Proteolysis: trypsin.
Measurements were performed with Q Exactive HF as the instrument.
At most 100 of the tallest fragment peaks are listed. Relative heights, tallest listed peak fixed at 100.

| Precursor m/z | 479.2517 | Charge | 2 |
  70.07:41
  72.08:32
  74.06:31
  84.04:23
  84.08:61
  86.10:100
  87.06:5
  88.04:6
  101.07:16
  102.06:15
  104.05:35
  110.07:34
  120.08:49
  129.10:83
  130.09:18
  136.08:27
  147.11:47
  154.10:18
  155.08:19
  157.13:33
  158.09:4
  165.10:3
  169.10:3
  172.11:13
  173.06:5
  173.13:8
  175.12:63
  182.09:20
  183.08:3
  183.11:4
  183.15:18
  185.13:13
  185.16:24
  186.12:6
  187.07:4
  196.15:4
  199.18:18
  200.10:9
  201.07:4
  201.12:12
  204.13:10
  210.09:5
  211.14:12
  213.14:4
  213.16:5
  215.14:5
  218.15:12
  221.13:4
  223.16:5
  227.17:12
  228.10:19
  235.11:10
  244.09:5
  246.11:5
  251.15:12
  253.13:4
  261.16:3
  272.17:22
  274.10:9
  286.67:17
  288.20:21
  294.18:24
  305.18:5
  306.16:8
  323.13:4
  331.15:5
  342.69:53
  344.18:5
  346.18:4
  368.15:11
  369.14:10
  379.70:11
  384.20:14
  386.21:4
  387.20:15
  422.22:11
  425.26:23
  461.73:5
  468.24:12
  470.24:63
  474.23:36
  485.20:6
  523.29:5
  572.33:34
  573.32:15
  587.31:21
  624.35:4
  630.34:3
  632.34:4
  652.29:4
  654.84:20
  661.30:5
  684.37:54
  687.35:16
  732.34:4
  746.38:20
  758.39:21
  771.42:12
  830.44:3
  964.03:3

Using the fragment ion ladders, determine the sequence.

The precursor at m/z 479.2517 with charge 2+ has a neutral mass of 956.489 Da.

Take water plus a proton (19.018) as the start and read the y series from the C-terminus:
y1 175.12: +156.10 = R
y2 288.20: +113.08 = L/I
y3 425.26: +137.06 = H
y4 572.33: +147.07 = F
y5 687.35: +115.02 = D
y6 758.39: +71.04 = A
Step from the last y ion to MH+: 199.11 = a gap consistent with A + Q

Together the steps give {199.11}ADFHLR, with each open stretch written as its mass. Each L may be isoleucine.

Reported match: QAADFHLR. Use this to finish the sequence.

199.11: QA, 199.096 by calculation
Whole peptide: calculated 956.483 Da, measured 956.489.

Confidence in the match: highly likely
What each peak is:
mz,ion
84.04,imm Q-17
86.10,imm L/I
88.04,imm D
101.07,a1
110.07,imm H
120.08,imm F
158.09,y1-17
172.11,a2
175.12,y1
182.09,b2-18
183.08,b2-17
200.10,b2
253.13,b3-18
286.67,y4^2
288.20,y2
344.18,y5^2
368.15,b4-18
369.14,b4-17
379.70,y6^2
425.26,y3
470.24,parent-18^2
572.33,y4
687.35,y5
758.39,y6
Probably co-isolated: DGTPLSPDR (2+), giving b2 173.06, b3 274.10, y3 387.20, y4 474.23, y5 587.31, y6 684.37